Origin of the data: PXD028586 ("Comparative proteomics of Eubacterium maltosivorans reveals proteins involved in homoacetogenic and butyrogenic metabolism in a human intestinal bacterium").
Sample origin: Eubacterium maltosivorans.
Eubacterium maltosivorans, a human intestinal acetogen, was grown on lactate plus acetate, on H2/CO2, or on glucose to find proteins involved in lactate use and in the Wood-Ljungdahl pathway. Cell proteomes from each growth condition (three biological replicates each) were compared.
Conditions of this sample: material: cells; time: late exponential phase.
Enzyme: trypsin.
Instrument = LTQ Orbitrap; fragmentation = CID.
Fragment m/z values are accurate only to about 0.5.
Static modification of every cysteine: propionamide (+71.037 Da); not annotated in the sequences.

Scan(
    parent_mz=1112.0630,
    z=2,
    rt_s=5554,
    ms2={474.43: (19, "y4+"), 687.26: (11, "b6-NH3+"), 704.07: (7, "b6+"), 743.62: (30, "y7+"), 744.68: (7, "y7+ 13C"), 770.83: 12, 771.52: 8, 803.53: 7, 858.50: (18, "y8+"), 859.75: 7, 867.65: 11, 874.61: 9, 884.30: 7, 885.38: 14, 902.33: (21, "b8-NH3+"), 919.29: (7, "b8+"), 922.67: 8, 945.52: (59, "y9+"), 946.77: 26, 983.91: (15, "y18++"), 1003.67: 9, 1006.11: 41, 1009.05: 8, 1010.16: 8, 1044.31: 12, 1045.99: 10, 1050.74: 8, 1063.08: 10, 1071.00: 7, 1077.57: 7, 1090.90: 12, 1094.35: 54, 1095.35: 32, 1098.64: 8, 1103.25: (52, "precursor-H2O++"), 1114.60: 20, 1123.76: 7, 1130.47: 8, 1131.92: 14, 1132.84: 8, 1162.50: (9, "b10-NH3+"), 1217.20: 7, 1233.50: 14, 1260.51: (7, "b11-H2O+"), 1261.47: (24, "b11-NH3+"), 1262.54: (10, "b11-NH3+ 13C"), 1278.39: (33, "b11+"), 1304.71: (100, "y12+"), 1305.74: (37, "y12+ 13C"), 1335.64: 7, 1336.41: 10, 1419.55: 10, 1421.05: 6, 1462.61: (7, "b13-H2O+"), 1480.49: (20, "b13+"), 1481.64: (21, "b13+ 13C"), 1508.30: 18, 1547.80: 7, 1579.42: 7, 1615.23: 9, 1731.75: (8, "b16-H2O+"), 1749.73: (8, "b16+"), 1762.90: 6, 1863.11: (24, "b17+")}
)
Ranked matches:
  QEGFNQTNPYVSN(deam)GIVIVSR (90%)
Modifications: deamidation on N13
Molecular formula: C97H151N27O33
Precursor mass error: +6.6 ppm
Backbone bonds with an ion: 8 of 19
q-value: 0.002
Protein: Amino acid ABC transporter substrate-binding protein (CPZ25_001720, A0A4P9C3Y4)
Position in protein: 115-134
Organism: Eubacterium maltosivorans
Measured neutral mass: 2222.111 Da